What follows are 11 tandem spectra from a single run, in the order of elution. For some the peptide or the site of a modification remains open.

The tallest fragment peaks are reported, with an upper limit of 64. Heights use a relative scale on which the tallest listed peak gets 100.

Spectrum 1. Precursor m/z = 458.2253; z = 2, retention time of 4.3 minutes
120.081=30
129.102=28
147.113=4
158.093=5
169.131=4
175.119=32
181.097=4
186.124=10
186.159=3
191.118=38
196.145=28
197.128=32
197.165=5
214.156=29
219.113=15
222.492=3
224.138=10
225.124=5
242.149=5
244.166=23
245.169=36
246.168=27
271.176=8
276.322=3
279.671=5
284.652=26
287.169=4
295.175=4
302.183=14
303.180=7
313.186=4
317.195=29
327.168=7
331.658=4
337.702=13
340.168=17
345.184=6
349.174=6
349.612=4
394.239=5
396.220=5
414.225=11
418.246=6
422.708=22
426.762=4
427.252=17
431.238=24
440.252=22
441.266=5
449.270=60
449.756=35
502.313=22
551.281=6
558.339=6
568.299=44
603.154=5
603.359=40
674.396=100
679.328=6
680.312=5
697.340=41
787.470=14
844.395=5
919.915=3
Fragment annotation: y1 = 175.119; y2 = 303.180; y3 = 431.238; y4 = 568.299; y4^2 = 284.652; y5 = 697.340; y5^2 = 349.174; y6^2 = 422.708; b2 = 219.113; y1-NH3 = 158.093; y5-H2O = 679.328; y5-NH3 = 680.312; y5-H2O^2 = 340.168; a2 = 191.118; imm F = 120.081
Assignment: AFEHQQR (confidence 0.99)
Theoretical neutral mass: 914.4359 Da
Matched intensity: 30%
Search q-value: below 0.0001

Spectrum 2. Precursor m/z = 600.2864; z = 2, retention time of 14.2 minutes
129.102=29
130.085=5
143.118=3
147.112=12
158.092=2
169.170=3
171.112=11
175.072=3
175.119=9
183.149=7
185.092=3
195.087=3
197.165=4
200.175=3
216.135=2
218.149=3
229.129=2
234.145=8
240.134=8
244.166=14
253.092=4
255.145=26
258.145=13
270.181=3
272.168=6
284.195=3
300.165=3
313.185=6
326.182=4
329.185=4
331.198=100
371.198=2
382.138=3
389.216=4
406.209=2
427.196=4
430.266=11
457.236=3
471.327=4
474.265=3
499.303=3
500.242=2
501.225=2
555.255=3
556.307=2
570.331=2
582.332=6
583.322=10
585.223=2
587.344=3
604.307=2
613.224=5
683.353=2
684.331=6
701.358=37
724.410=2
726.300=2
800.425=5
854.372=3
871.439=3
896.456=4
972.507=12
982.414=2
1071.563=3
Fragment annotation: y1 = 147.112; y2 = 218.149; y4 = 474.265; y5 = 587.344; y6 = 724.410; y8 = 896.456; b6 = 613.224; b7 = 726.300; b8 = 854.372; b9 = 982.414; y1-H2O = 129.102; y1-NH3 = 130.085; y3-NH3 = 329.185; y4-NH3 = 457.236; y5-NH3 = 570.331; a2 = 175.072; a6 = 585.223
Assignment: DSTGDHIQQAK (confidence 0.90)
Theoretical neutral mass: 1198.5578 Da
Matched intensity: 19%
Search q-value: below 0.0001
Taxon: Mus musculus

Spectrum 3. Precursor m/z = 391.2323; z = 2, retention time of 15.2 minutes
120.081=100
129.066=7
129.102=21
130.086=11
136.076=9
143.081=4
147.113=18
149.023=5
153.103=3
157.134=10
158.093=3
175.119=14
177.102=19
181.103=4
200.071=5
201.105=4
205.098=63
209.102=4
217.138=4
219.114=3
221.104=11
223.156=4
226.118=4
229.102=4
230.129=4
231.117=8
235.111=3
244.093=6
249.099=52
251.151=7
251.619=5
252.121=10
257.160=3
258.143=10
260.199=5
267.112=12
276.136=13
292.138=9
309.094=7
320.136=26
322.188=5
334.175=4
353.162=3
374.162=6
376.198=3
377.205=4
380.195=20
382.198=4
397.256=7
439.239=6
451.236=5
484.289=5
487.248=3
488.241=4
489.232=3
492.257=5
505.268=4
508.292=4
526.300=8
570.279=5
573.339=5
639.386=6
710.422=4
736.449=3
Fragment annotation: y1 = 147.113; y2 = 260.199; y3 = 397.256; y4 = 526.300; y5 = 639.386; y6 = 710.422; b2 = 143.081; y1-H2O = 129.102; y1-NH3 = 130.086; y4-H2O = 508.292
Assignment: AAIEHIK (confidence 0.90)
Theoretical neutral mass: 780.4494 Da
Matched intensity: 14%
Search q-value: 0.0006
Taxon: Mus musculus

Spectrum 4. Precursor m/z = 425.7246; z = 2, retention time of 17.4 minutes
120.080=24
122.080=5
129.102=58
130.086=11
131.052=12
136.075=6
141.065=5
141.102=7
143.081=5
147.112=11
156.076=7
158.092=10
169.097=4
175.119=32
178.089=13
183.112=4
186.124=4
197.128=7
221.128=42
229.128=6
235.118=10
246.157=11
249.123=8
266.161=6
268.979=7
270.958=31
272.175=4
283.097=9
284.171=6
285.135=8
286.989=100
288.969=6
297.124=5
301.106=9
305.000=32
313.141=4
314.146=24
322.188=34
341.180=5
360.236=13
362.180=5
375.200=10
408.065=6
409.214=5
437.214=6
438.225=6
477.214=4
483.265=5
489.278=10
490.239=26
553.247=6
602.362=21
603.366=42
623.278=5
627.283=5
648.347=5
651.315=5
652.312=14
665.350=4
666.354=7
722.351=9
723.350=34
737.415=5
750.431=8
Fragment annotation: y1 = 175.119; y2 = 322.188; y3 = 437.214; y5 = 651.315; y6 = 722.351; y1-NH3 = 158.092; b2-NH3 = 183.112; imm F = 120.080
Assignment: KAVDDFR (confidence 0.80) or KDLDGFR (confidence 0.10)
The fragments do not clearly separate these candidates.

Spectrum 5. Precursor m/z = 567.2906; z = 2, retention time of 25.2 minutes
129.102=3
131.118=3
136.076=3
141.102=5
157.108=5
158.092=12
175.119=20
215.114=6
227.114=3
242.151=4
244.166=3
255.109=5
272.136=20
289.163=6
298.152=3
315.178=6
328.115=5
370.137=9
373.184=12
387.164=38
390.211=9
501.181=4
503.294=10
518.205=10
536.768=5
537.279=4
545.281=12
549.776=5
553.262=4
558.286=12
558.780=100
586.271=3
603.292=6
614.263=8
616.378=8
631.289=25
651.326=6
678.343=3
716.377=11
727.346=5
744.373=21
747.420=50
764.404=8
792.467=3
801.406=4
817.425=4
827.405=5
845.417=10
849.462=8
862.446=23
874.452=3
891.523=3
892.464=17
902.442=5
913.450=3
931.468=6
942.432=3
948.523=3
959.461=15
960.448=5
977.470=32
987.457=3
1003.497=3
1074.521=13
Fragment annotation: y1 = 175.119; y3 = 289.163; y4 = 390.211; y5 = 503.294; y6 = 616.378; y7 = 747.420; y8 = 862.446; y9 = 977.470; b2 = 272.136; b3 = 387.164; b4 = 518.205; b5 = 631.289; b6 = 744.373; b7 = 845.417; b8 = 902.442; b9 = 959.461; y1-H2O = 157.108; y1-NH3 = 158.092; y2-NH3 = 215.114; y4-NH3 = 373.184; y9-NH3 = 960.448; b2-NH3 = 255.109; b3-NH3 = 370.137; b4-NH3 = 501.181; b5-NH3 = 614.263; b6-NH3 = 727.346; b7-H2O = 827.405; b9-NH3 = 942.432; a5 = 603.292; a6 = 716.377; a7 = 817.425; a8 = 874.452; a9 = 931.468; prec-H2O^2 = 558.286; prec-NH3^2 = 558.780
Assignment: RDDMLITGGR (confidence 0.99)
Theoretical neutral mass: 1132.5659 Da
Matched intensity: 78%
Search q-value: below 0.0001
Taxon: Mus musculus

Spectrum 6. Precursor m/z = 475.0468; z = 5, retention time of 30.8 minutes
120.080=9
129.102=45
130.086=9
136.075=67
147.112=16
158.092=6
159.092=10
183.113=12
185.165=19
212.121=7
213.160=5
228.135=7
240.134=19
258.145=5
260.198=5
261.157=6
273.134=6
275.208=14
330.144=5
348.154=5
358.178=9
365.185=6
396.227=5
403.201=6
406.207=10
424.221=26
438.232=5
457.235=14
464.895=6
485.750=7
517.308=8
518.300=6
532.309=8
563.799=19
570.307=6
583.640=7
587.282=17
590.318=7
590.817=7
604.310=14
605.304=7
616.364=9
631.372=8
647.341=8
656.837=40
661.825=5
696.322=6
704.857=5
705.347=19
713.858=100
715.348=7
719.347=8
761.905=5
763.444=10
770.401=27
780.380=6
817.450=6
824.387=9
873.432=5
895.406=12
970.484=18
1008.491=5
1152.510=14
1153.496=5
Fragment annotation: y1 = 147.112; y2 = 275.208; y4 = 532.309; y5 = 647.341; y7 = 873.432; y8 = 970.484; y8^2 = 485.750; y9^2 = 563.799; y10^2 = 656.837; y10^3 = 438.232; y11^2 = 713.858; y12^2 = 770.401; b2 = 258.145; b5 = 605.304; y1-H2O = 129.102; y1-NH3 = 130.086; y11-H2O^2 = 704.857; b2-H2O = 240.134; b4-H2O = 424.221; b5-H2O = 587.282; b6-H2O = 715.348; b6-H2O^2 = 358.178; internal VI-CO = 185.165; internal VI = 213.160; internal QV = 228.135; internal PSY-H2O = 330.144; internal PSY = 348.154; internal NWR = 457.235; imm Y = 136.075; imm W = 159.092
Assignment: EKPSYQVINWRPPEDQEKK (confidence 0.99)
Theoretical neutral mass: 2370.1968 Da
Matched intensity: 67%
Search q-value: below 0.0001

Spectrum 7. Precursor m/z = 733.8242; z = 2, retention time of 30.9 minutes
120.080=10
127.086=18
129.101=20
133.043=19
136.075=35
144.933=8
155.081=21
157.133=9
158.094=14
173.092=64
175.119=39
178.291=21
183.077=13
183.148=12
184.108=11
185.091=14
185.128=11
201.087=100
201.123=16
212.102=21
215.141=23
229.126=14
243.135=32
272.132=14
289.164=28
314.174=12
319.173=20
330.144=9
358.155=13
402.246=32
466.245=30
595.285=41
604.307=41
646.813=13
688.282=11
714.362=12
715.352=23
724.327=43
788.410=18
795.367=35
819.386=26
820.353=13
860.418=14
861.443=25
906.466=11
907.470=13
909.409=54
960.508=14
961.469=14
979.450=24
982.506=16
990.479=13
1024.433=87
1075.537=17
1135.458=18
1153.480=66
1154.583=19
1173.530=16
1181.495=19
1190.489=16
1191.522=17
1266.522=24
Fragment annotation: y1 = 175.119; y3 = 319.173; y4 = 466.245; y5 = 595.285; y6 = 724.327; y7 = 795.367; y8 = 909.409; y9 = 1024.433; y10 = 1153.480; b2 = 201.087; b3 = 314.174; y1-NH3 = 158.094; y10-H2O = 1135.458; b2-H2O = 183.077; a2 = 173.092; internal AL-CO = 157.133; internal AL = 185.128; internal LE-CO = 215.141; internal LE = 243.135; imm F = 120.080
Assignment: EALEDNAEEFSGR (confidence 0.99)
Theoretical neutral mass: 1465.6321 Da
Matched intensity: 49%
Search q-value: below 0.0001
Taxon: Mus musculus

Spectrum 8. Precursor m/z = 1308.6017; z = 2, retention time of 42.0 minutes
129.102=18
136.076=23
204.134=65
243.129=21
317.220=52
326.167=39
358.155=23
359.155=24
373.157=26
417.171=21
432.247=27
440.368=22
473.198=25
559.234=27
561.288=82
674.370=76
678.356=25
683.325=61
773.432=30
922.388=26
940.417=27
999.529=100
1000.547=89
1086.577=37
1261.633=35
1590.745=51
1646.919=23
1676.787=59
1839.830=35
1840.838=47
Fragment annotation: y2 = 204.134; y3 = 317.220; y4 = 432.247; y5 = 561.288; y6 = 674.370; y7 = 773.432; y9 = 999.529; y10 = 1086.577; y16 = 1676.787; y17 = 1839.830; b9 = 940.417; y1-H2O = 129.102; b4-H2O = 373.157; b9-H2O = 922.388; internal TAGE = 359.155; internal SSQN = 417.171; internal PEVIED = 683.325; imm Y = 136.076; y17 iso1 = 1840.838
Assignment: SMTAGESLYSSQNSSSPEVIEDIGK (confidence 0.90)
Theoretical neutral mass: 2615.1909 Da
Matched intensity: 69%
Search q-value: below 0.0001
Taxon: Mus musculus

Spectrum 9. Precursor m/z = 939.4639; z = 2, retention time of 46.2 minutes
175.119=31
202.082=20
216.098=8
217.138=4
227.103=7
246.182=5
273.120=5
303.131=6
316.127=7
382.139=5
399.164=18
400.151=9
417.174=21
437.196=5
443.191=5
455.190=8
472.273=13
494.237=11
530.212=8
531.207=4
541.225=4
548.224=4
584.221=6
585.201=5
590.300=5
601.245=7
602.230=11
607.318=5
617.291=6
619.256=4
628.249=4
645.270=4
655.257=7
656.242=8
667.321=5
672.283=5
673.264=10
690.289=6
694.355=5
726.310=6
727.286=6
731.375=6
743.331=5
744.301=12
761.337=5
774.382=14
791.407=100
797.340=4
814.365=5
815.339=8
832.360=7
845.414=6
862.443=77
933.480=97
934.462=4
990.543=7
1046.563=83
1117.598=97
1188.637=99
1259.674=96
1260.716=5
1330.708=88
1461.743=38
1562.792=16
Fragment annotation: y1 = 175.119; y4 = 494.237; y5 = 607.318; y6 = 694.355; y7 = 791.407; y8 = 862.443; y9 = 933.480; y10 = 1046.563; y11 = 1117.598; y12 = 1188.637; y13 = 1259.674; y14 = 1330.708; y15 = 1461.743; y15^2 = 731.375; y16 = 1562.792; b2 = 202.082; b3 = 316.127; b4 = 417.174; b6 = 619.256; b7 = 690.289; b8 = 761.337; b9 = 832.360; y2-NH3 = 273.120; y5-NH3 = 590.300; y7-NH3 = 774.382; y8-NH3 = 845.414; b4-H2O = 399.164; b4-NH3 = 400.151; b5-H2O = 530.212; b6-H2O = 601.245; b6-NH3 = 602.230; b7-H2O = 672.283; b7-NH3 = 673.264; b8-NH3 = 744.301; b9-H2O = 814.365; b9-NH3 = 815.339; internal NT = 216.098; internal SNT = 303.131; internal PSLGFD = 617.291
Assignment: NSNTMAAAALAAPSLGFDR (confidence 0.99)
Theoretical neutral mass: 1876.9101 Da
Matched intensity: 88%
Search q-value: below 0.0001
Taxon: Mus musculus

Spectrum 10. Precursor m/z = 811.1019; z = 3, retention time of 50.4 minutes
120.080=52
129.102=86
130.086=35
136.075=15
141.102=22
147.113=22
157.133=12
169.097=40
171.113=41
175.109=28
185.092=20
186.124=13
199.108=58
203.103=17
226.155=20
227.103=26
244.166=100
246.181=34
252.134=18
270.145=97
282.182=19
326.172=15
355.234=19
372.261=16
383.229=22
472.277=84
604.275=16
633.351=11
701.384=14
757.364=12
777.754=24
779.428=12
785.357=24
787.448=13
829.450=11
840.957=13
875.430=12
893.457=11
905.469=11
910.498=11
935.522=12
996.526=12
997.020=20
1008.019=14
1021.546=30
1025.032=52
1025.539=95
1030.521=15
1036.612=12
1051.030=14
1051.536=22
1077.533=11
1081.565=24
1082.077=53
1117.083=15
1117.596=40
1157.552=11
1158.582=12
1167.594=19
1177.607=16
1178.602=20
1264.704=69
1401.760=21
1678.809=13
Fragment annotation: y1 = 147.113; y2 = 244.166; y3 = 372.261; y9 = 1036.612; y11 = 1264.704; y12 = 1401.760; y12^2 = 701.384; y14^2 = 779.428; y16^2 = 910.498; y18^2 = 996.526; y19^2 = 1025.032; y20^2 = 1081.565; y21^2 = 1117.083; b2 = 199.108; b3 = 270.145; b4 = 383.229; b11 = 1030.521; b12 = 1167.594; y1-H2O = 129.102; y1-NH3 = 130.086; y2-H2O = 226.155; y3-NH3 = 355.234; b3-H2O = 252.134; b8-H2O = 757.364; a2 = 171.113; internal PA-CO = 141.102; internal PA = 169.097; internal PAL = 282.182; imm F = 120.080; imm Y = 136.075; y18^2 iso1 = 997.020; y19^2 iso1 = 1025.539
Assignment: TPALGGDYVGVHPMGLFFSLKPK (confidence 0.99)
Theoretical neutral mass: 2430.2770 Da
Matched intensity: 62%
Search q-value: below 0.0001

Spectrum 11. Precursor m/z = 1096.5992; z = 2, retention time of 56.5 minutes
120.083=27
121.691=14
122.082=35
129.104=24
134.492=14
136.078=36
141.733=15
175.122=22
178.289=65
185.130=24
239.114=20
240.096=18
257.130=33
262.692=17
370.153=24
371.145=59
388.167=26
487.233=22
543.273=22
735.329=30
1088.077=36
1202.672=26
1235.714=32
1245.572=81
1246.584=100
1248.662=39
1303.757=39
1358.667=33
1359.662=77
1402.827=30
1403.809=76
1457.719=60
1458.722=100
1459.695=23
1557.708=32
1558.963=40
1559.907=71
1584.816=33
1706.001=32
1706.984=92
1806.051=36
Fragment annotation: y1 = 175.122; y11 = 1202.672; y12 = 1303.757; y13 = 1402.827; y16 = 1706.001; b2 = 257.130; b3 = 388.167; b4 = 487.233; b2-H2O = 239.114; b2-NH3 = 240.096; b3-H2O = 370.153; b3-NH3 = 371.145; prec-NH3^2 = 1088.077; imm F = 120.083
Assignment: QQMVFGVVTAIDLLNFVAAR (confidence 0.90)
Theoretical neutral mass: 2191.1823 Da
Matched intensity: 25%
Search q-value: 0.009
Taxon: Mus musculus

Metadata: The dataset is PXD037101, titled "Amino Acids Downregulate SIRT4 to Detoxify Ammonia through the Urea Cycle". Material from Mus musculus was analysed. The sample: material: liver; extract: carbamyl-lysine peptide immunoenrichment. Proteolytic enzyme: trypsin. Instrument: Orbitrap Fusion Lumos; fragmentation: HCD.